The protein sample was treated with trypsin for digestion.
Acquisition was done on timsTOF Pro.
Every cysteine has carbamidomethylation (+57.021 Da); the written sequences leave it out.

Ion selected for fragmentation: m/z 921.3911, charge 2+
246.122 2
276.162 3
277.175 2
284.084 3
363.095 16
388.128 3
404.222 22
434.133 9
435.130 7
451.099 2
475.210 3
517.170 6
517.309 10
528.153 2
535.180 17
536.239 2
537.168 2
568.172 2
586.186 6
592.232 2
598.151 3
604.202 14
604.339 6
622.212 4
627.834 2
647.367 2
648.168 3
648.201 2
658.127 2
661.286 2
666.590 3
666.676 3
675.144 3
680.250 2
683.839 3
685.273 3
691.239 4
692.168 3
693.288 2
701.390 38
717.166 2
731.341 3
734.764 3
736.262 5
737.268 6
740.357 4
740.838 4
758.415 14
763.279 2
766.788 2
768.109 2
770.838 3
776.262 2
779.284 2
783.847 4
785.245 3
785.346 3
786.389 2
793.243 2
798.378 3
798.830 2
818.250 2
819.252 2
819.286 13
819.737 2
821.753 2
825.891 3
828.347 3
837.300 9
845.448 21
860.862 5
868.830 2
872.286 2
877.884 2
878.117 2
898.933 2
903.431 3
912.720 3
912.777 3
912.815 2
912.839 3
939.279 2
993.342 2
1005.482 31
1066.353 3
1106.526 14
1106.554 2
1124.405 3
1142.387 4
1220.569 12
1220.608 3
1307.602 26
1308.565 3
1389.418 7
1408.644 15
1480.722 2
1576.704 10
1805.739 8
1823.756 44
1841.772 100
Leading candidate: SCDATSNTCSGPSIQTR
How sure: 99%
Modified residues: only the fixed ones
Error: -0.2 ppm
Matched intensity: 63%
Measured neutral mass: 1840.768 Da
Residues the ladder does not order: C2-D3, T16-R17
Fragment ions: 276.162: y(2), 404.222: y(3), 517.309: y(4), 604.339: y(5), 701.390: y(6), 758.415: y(7), 845.448: y(8), 1005.482: y(9), 1106.526: y(10), 1220.569: y(11), 1307.602: y(12), 1408.644: y(13), 740.357: y(14)++, 877.884: y(16)++, 363.095: b(3), 434.133: b(4), 535.180: b(5), 622.212: b(6), 736.262: b(7), 837.300: b(8), 731.341: y(14)-H2O++, 1576.704: y(15)-H2O, 517.170: b(5)-H2O, 604.202: b(6)-H2O, 819.286: b(8)-H2O, 1066.353: b(10)-H2O, 1841.772: p